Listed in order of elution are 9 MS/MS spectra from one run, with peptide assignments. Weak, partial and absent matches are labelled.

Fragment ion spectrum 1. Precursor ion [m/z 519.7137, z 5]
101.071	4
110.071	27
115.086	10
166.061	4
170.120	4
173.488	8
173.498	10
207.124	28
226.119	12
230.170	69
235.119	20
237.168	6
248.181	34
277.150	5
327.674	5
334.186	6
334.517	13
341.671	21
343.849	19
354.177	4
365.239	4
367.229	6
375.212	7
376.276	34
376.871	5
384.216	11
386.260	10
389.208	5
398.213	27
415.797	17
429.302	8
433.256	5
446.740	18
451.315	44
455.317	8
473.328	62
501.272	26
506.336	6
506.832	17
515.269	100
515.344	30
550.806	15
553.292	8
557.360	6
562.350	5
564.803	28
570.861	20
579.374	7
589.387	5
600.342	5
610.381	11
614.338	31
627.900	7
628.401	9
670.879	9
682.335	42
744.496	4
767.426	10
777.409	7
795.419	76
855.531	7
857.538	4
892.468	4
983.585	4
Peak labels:
101.071	imm(Q)
110.071	imm(H)
207.124	int(PH-CO)
226.119	int(PQ)
230.170	tag ion
235.119	int(PH)
237.168	y2 2+
277.150	b3 2+
334.186	int(PHV)
341.671	b4 2+
343.849	b7 3+
354.177	int(PQQ)
367.229	b1
376.276	y1
376.871	b8 3+
389.208	b5-H2O 2+
398.213	b5 2+
415.797	y3 2+
429.302	int(AK(tmt))
433.256	int(PHVV)
446.740	b6 2+
451.315	y4 2+
455.317	y2-H2O
473.328	y2
506.832	y5-NH3 2+
515.269	b7 2+
515.344	y5 2+
553.292	b3
557.360	int(QAK(tmt))
564.803	b8 2+
570.861	y6-NH3 2+
579.374	y6 2+
614.338	b9 2+
627.900	y7 2+
628.401	y7 2+ isotope
670.879	b10 2+
682.335	b4
767.426	a5
777.409	b5-H2O
795.419	b5
892.468	b6
Call: (tmt)-HGEEIPHVVLPQQAK(tmt)PK(tmt) (75%) or something unlisted (25%)

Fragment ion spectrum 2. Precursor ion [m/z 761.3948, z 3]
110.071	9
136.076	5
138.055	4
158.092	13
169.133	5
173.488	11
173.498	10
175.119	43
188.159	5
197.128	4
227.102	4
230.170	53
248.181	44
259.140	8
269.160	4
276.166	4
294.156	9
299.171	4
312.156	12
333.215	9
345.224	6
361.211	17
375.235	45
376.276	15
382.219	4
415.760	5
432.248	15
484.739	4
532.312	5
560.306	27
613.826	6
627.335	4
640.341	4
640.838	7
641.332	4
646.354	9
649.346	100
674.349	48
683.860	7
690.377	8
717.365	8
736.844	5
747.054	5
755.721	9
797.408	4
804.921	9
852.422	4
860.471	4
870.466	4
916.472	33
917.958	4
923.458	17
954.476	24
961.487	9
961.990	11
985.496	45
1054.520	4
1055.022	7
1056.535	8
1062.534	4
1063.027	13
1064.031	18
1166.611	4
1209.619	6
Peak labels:
158.092	y1-NH3
169.133	int(PV-CO)
175.119	y1
197.128	int(PV)
227.102	int(PE)
230.170	tag ion
259.140	y2-NH3
276.166	y2
312.156	int(PVD)
333.215	a1
361.211	b1
375.235	y3
382.219	int(APGR)
432.248	b2
532.312	a3
560.306	b3
613.826	y11 2+
640.341	y12-H2O 2+
640.838	y12-NH3 2+
641.332	y18 3+
646.354	a4
649.346	y12 2+
674.349	b4
683.860	b11 2+
690.377	y6
755.721	prec-NH3 3+
804.921	y15 2+
870.466	b6
916.472	y8
954.476	b16 2+
961.487	y18 2+
961.990	y18 2+ isotope
985.496	b7
1056.535	b8
1209.619	y11-NH3
Call: (tmt)-MAQNPVDAPGRPEVTDVTR (99%)
Chemical formula: C93[13C]4H161N28[15N]O32S
Specificity: one end was not made by the enzyme

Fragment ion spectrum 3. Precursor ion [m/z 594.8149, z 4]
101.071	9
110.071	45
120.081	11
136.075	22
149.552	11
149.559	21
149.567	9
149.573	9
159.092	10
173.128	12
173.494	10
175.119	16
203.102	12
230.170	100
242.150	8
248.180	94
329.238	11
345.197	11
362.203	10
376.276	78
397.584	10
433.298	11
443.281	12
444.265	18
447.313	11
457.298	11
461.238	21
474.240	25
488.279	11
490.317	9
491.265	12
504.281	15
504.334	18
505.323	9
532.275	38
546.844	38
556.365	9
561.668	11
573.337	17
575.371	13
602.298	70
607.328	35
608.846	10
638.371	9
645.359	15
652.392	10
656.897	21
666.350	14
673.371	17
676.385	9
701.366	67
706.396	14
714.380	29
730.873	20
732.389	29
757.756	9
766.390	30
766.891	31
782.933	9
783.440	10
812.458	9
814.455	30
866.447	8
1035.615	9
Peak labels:
203.102	y2
230.170	tag ion
461.238	b2
504.281	a3
532.275	b3
645.359	b4
666.350	y10 2+
714.380	b5-H2O
730.873	y11 2+
732.389	b5
766.390	y12 2+
766.891	y12 2+ isotope
814.455	y6-NH3
866.447	y14 2+
Call: (tmt)-AC(cam)ALSIAESC(cam)RPGDK(tmt)VPS (90%)
Chemical formula: C94[13C]8H172N26[15N]2O32S2
Specificity: one end was not made by the enzyme

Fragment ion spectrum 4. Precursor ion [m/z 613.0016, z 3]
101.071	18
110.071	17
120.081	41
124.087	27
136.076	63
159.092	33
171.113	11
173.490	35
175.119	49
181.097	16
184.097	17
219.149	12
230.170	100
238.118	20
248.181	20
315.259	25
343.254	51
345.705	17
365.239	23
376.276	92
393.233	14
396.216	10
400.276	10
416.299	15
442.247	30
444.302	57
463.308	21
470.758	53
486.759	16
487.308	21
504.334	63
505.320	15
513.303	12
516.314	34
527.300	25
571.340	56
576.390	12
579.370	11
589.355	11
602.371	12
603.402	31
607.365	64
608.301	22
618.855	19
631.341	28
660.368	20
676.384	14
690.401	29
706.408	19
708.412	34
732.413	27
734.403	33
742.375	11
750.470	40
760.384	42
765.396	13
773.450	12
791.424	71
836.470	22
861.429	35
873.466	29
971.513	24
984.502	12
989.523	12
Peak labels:
101.071	imm(Q)
136.076	imm(Y)
175.119	y1
230.170	tag ion
315.259	a1
343.254	b1
444.302	b2
516.314	y3
579.370	a3
589.355	b3-H2O
607.365	b3
631.341	y4
690.401	b4-H2O
708.412	b4
742.375	y5-H2O
760.384	y5
836.470	b5
873.466	y6
984.502	y7-NH3
Call: (tmt)-LTYTQQLEDLK(succ)R (85%) or something unlisted (15%)
Chemical formula: C78[13C]4H134N19[15N]O27

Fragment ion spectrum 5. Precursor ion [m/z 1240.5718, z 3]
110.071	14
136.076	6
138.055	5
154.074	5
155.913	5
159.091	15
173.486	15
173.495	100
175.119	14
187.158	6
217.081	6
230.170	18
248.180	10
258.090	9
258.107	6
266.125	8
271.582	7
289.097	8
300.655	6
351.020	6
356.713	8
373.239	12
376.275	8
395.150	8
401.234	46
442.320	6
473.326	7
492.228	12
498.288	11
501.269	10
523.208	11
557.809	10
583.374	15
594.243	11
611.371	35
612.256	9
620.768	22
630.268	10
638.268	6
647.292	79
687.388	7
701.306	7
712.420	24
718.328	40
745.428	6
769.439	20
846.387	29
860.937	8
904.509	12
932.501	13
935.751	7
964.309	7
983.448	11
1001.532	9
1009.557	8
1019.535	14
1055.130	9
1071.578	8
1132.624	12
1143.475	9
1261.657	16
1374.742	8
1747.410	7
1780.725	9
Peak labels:
110.071	imm(H)
136.076	imm(Y)
159.091	imm(W)
175.119	y1
217.081	int(ES)
230.170	tag ion
258.090	int(PC(cam))
258.107	int(EQ)
266.125	int(HQ)
289.097	int(C(cam)Q)
373.239	a2
395.150	int(PC(cam)H)
401.234	b2
492.228	y9 2+
498.288	b3
523.208	int(PC(cam)HQ)
583.374	a4
594.243	int(PC(cam)HQA)
611.371	b4
612.256	y11-NH3 2+
620.768	y11 2+
630.268	y6-NH3
647.292	y6
701.306	y7-NH3
712.420	b5
718.328	y7
769.439	b6
846.387	y8
904.509	a7
932.501	b7
983.448	y9
1001.532	b8-H2O
1019.535	b8
1132.624	b9
1143.475	y10
1261.657	b10
1374.742	b11
Call: (tmt)-GNPITGYSIELC(cam)QGESEQWVPC(cam)HQAPGGTC(cam)R picked at isotope +2 (95%)
Chemical formula: C154[13C]4H242N45[15N]O52S3

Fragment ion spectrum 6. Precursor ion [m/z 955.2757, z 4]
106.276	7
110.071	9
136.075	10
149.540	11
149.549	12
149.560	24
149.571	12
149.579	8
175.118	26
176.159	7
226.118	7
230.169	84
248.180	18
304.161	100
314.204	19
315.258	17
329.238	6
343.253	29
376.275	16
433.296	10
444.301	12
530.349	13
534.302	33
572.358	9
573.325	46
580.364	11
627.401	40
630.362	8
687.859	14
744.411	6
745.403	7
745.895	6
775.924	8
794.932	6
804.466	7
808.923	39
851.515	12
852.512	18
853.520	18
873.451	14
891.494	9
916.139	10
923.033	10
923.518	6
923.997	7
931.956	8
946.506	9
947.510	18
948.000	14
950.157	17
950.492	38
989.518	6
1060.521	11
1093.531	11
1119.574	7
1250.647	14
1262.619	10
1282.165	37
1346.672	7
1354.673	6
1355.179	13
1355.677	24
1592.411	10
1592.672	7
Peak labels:
110.071	imm(H)
136.075	imm(Y)
230.169	tag ion
314.204	y4 2+
329.238	b1
376.275	y1
433.296	y2
530.349	y3
627.401	y4
630.362	b4
744.411	b5
852.512	y6
853.520	y6 isotope
873.451	b6
1093.531	b8
Call: (tmt)-VTAENEYGIGLPAHTDDPVK(tmt)VAEVPQPPGK(tmt) picked at isotope +2 (90%)
Chemical formula: C163[13C]12H278N39[15N]3O52

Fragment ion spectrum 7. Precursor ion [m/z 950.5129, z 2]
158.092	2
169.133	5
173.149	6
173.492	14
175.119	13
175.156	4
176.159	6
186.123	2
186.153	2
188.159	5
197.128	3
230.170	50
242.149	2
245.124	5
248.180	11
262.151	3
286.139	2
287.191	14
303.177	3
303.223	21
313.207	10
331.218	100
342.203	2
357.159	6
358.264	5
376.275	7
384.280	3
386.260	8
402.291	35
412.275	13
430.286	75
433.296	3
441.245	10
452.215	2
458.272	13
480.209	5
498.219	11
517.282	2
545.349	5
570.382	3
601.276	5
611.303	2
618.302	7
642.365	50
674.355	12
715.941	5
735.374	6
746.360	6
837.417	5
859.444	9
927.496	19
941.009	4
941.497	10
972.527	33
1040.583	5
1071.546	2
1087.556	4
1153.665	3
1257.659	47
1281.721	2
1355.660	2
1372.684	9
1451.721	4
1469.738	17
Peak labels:
158.092	y1-NH3
169.133	int(VP-CO)
175.119	y1
197.128	int(VP)
230.170	tag ion
242.149	int(LQ)
245.124	y2-NH3
262.151	y2
286.139	int(N(deam)GL)
303.223	a1
331.218	b1
342.203	int(LDI)
357.159	int(C(cam)PV)
402.291	a2
412.275	b2-H2O
430.286	b2
441.245	y4-NH3
458.272	y4
498.219	int(PN(deam)GLD)
601.276	y5-NH3
611.303	int(PN(deam)GLDI)
618.302	y5
642.365	b4
735.374	y13 2+
746.360	y6
859.444	y7
927.496	b7
941.009	prec-H2O 2+
941.497	prec-NH3 2+
972.527	y8
1040.583	b8
1087.556	y9
1153.665	b9
1257.659	y11
1281.721	b10
1355.660	y12-NH3
1372.684	y12
1451.721	y13-H2O
1469.738	y13
Call: (tmt)-TVPN(deam)GLDILQC(cam)PVSR picked at isotope +1 (90%)
Chemical formula: C79[13C]4H140N21[15N]O26S

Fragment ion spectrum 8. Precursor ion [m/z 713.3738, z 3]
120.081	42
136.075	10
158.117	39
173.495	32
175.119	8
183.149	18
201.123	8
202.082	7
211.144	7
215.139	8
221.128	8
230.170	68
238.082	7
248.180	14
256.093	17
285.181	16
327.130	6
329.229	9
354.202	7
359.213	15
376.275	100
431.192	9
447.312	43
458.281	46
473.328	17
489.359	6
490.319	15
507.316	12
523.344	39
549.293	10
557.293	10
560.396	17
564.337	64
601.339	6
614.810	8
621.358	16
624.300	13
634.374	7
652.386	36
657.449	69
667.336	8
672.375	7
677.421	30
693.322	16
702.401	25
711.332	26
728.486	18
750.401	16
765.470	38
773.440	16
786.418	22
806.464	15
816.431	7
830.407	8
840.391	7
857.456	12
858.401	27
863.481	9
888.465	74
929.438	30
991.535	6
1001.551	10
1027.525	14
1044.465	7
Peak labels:
120.081	imm(F)
230.170	tag ion
376.275	y1
523.344	y2
624.300	b3
634.374	y3-H2O
652.386	y3
693.322	b4-H2O
711.332	b4
765.470	y4
830.407	a5
840.391	b5-H2O
858.401	b5
929.438	b6
1044.465	b7
Call: (tmt)-C(cam)SFSFAN(deam)GTAVLEFK(tmt) picked at isotope +1 (90%)
Chemical formula: C92[13C]8H151N19[15N]2O28S

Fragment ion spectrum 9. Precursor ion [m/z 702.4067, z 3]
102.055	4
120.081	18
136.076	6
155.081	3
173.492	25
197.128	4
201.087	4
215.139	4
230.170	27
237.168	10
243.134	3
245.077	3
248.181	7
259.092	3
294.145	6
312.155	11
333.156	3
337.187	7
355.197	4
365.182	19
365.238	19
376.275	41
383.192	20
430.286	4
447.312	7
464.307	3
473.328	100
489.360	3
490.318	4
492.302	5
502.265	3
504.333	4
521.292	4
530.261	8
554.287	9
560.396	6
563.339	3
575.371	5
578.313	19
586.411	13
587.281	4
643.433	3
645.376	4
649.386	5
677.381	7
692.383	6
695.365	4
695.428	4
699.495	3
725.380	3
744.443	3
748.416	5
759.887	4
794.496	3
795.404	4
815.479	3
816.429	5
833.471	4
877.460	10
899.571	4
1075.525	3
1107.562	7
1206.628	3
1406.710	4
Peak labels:
102.055	imm(E)
120.081	imm(F)
136.076	imm(Y)
230.170	tag ion
237.168	y2 2+
376.275	y1
473.328	y2
586.411	y3
699.495	y4
833.471	b6
899.571	y6
1107.562	b8
1206.628	b9
1406.710	b11
Call: (tmt)-QLSAFGQ(-nh3)YVAEILPK(tmt) (60%) or (tmt)-Q(-nh3)LSAFGQYVAEILPK(tmt) (15%) or something unlisted (25%)

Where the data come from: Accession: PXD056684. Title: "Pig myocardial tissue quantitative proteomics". The sample comes from Sus scrofa domesticus. Conditions of this sample: strain: Large White; material: myocardial tissue. The digest was prepared with trypsin. Fragment spectra were generated by HCD and measured on Orbitrap Fusion.